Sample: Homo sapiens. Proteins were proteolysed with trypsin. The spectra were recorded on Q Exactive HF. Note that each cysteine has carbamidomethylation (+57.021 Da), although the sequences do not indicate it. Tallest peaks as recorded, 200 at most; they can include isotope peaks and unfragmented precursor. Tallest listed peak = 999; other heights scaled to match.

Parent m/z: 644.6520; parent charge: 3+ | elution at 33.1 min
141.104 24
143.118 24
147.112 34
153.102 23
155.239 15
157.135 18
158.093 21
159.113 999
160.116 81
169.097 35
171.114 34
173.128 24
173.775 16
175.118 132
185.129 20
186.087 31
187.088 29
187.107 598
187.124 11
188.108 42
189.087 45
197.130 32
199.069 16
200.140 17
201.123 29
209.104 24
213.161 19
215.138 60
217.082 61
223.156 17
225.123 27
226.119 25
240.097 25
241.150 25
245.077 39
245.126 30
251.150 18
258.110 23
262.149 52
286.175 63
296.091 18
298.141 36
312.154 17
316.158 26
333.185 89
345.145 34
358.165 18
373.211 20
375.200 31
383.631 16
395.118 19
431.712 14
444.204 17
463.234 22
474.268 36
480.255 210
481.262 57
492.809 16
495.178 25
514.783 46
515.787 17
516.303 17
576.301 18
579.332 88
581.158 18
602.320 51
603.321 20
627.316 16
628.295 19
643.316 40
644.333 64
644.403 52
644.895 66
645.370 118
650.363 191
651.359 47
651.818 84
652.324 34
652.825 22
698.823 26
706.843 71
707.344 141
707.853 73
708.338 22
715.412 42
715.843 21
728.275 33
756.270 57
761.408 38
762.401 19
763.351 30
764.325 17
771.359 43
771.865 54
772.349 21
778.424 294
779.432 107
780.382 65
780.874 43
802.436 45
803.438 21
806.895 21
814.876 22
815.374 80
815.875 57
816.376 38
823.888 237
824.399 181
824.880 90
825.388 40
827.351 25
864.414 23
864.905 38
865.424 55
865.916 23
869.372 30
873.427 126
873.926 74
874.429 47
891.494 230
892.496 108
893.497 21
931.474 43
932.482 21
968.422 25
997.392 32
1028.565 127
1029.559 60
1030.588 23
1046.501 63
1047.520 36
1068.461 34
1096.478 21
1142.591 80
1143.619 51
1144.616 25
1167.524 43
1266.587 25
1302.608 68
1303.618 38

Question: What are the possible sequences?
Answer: SVVSEQCNHLQAVFASR (confidence 0.99)

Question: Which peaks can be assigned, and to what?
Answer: AV-CO internal 143.118, y1-NH3 158.093, a2 159.113, a2 isotope 160.116, b2-H2O 169.097, AV internal 171.114, y1 175.118, b2 187.107, b2 isotope 188.108, SE-CO internal 189.087, SE-H2O internal 199.069, SE internal 217.082, HL-CO internal 223.156, EQ-H2O internal 240.097, y2-NH3 245.126, HL internal 251.150, EQ internal 258.110, y2 262.149, b3 286.175, y3-NH3 316.158, y3 333.185, b4 373.211, VSEQ internal 444.204, y4-NH3 463.234, y4 480.255, y4 isotope 481.262, y9++ 514.783, y5 579.332, y6 650.363, y11++ 651.818, y11++ isotope 652.324, y11++ 2nd isotope 652.825, y12-H2O++ 706.843, y12-NH3++ 707.344, y12++ 715.843, y7-NH3 761.408, y13-H2O++ 771.359, y13-NH3++ 771.865, y7 778.424, y7 isotope 779.432, y13++ 780.382, y14-H2O++ 814.876, y14-NH3++ 815.374, y14-NH3++ isotope 815.875, y14-NH3++ 2nd isotope 816.376, y14++ 823.888, y15-H2O++ 864.414, y15-NH3++ 864.905, y15++ 873.427, y15++ isotope 873.926, y15++ 2nd isotope 874.429, y8 891.494, y8 isotope 892.496, y8 2nd isotope 893.497, y9 1028.565, y10 1142.591, y11 1302.608, y11 isotope 1303.618